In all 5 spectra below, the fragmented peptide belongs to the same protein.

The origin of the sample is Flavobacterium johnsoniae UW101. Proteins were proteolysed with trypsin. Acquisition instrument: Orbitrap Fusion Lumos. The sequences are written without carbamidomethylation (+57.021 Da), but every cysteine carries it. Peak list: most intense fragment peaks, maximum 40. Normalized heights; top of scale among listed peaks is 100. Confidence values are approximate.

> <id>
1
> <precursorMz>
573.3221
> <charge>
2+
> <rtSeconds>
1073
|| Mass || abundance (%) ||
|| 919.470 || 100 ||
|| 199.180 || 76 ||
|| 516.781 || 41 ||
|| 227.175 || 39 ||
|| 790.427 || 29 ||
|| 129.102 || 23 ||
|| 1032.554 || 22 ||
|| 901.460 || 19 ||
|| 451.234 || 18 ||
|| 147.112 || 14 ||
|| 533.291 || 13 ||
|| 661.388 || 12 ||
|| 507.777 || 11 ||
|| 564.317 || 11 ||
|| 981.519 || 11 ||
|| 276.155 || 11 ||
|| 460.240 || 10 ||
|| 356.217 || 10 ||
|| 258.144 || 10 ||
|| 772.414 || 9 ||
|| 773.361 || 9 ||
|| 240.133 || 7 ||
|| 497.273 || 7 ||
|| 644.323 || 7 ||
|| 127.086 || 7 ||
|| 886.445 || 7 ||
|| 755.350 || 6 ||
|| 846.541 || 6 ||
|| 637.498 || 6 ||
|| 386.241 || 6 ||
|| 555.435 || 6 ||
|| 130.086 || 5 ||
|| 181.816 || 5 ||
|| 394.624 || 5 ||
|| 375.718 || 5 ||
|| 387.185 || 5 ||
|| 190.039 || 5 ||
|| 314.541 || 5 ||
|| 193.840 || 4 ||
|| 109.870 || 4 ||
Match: ILEEKEKEK (very strong, 99%)
Matched peaks:
919.47  y7
199.18  a2
516.78  y8^2
227.18  b2
790.43  y6
129.10  y1-18
1032.55  y8
901.46  y7-18
451.23  y7-18^2
147.11  y1
533.29  y4
661.39  y5
507.78  y8-18^2
564.32  precursor-18^2
981.52  b8-18
276.16  y2
460.24  y7^2
356.22  b3
258.14  y2-18
772.41  y6-18
386.24  y3-18
130.09  y1-17
387.19  internal EEK

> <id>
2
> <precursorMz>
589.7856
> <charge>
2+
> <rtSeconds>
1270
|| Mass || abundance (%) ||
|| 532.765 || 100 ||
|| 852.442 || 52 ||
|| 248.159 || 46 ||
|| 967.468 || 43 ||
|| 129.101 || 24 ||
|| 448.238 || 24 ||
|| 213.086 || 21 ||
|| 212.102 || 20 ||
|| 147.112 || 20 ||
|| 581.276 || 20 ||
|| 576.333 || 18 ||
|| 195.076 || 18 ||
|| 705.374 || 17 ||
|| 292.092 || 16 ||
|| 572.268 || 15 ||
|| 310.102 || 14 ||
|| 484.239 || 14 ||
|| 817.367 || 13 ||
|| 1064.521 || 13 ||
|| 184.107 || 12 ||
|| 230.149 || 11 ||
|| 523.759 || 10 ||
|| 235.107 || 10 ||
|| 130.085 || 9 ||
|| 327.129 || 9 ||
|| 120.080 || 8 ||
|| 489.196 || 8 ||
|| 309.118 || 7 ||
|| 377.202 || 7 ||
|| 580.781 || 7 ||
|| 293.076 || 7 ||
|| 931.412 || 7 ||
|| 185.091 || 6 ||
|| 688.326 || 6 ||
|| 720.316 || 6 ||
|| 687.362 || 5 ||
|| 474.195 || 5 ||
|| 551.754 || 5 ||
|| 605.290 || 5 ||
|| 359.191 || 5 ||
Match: NPDFEKAETK (very strong, 99%)
Matched peaks:
532.77  y9^2
852.44  y7
248.16  y2
967.47  y8
129.10  y1-18
448.24  y4
213.09  internal PD
212.10  b2
147.11  y1
581.28  precursor-17^2
576.33  y5
195.08  b2-17
705.37  y6
310.10  b3-17
484.24  y8^2
1064.52  y9
184.11  a2
230.15  y2-18
523.76  y9-18^2
130.09  y1-17
327.13  b3
120.08  F immonium
489.20  internal PDFE
309.12  b3-18
377.20  y3
580.78  precursor-18^2
931.41  b8
185.09  internal PD-28
688.33  internal PDFEKA
687.36  y6-18
474.20  b4
359.19  y3-18

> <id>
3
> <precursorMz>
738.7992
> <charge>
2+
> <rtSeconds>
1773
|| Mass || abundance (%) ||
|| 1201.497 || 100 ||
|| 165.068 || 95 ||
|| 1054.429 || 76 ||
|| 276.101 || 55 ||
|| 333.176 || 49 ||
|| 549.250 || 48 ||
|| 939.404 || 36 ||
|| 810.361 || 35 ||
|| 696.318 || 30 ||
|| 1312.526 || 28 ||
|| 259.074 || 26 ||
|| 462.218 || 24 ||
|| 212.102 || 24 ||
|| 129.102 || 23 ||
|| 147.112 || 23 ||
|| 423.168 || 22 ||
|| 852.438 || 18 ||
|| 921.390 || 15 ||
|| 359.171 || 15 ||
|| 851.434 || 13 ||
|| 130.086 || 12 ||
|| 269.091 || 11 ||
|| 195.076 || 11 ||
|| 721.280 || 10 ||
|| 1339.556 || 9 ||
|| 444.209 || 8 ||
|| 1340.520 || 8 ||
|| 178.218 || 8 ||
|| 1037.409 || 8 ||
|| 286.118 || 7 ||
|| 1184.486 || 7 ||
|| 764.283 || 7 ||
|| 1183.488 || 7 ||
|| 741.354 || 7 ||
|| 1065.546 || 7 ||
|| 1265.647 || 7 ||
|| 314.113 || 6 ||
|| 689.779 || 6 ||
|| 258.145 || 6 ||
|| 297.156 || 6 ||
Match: M(ox)QFDENFSEGEK (very strong, 99%)
Matched peaks:
1201.50  y10
1054.43  y9
276.10  b2
333.18  y3
549.25  y5
939.40  y8
810.36  y7
696.32  y6
1312.53  y11-17
259.07  b2-17
462.22  y4
212.10  b2-64
129.10  y1-18
147.11  y1
423.17  b3
921.39  y8-18
359.17  b3-64
130.09  y1-17
444.21  y4-18
1037.41  y9-17
1184.49  y10-18 M+1
1183.49  y10-18
258.15  y2-18

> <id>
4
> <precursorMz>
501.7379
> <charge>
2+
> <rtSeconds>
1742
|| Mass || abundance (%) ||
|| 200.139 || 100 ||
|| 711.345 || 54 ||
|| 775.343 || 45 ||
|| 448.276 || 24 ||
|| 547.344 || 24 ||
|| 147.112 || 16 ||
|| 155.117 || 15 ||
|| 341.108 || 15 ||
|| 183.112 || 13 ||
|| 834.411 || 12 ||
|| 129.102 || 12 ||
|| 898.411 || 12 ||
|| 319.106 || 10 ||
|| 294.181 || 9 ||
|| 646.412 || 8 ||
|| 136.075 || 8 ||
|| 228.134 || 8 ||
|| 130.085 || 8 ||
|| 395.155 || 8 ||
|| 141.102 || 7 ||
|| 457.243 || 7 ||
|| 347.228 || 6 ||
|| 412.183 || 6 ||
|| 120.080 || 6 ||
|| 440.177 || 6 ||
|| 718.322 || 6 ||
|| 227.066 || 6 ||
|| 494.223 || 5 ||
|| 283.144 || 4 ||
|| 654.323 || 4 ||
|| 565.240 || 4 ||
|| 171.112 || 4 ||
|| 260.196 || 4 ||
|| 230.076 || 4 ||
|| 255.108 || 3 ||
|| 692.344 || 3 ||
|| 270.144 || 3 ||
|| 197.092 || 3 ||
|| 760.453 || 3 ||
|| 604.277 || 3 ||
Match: NIGNM(ox)YFK (very strong, 99%)
Matched peaks:
200.14  a2
711.35  y6-64
775.34  y6
147.11  y1
129.10  y1-18
319.11  internal GNM(ox)
294.18  y2
136.08  Y immonium
228.13  b2
130.09  y1-17
457.24  y3
120.08  F immonium
718.32  y5
654.32  y5-64
171.11  internal IG
604.28  y4

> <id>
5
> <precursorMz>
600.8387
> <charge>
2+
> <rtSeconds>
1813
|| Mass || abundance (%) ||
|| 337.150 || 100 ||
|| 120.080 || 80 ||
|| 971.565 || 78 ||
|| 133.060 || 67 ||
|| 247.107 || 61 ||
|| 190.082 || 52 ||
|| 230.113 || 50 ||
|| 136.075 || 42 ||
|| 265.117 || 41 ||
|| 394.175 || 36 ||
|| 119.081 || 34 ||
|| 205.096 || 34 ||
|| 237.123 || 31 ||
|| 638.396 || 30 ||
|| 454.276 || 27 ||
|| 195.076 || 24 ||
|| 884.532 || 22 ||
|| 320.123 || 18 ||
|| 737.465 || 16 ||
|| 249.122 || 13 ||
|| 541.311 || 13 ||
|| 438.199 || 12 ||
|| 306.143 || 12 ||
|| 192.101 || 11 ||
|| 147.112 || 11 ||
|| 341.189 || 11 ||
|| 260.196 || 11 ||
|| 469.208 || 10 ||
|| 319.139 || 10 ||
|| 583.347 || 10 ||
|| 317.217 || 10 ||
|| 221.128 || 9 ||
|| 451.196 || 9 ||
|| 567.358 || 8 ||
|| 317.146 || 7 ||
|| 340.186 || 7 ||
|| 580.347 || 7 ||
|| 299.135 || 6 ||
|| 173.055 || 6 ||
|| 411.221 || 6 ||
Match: TQSFVAIHGLK (very strong, 99%)
Matched peaks:
120.08  F immonium
971.57  y9
230.11  b2
638.40  y6
454.28  y4
884.53  y8
737.47  y7
541.31  y10-18^2
147.11  y1
260.20  y2
317.22  y3
567.36  y5
317.15  b3
299.14  b3-18

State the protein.
SprE (sprE, A1E5T9).

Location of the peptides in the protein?
MQFDENFSEGEK (74-85), NPDFEKAETK (88-97), NIGNMYFK (351-358), ILEEKEKEK (440-448), TQSFVAIHGLK (810-820).

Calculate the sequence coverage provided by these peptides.
Together they cover 50 out of 870 residues (6%).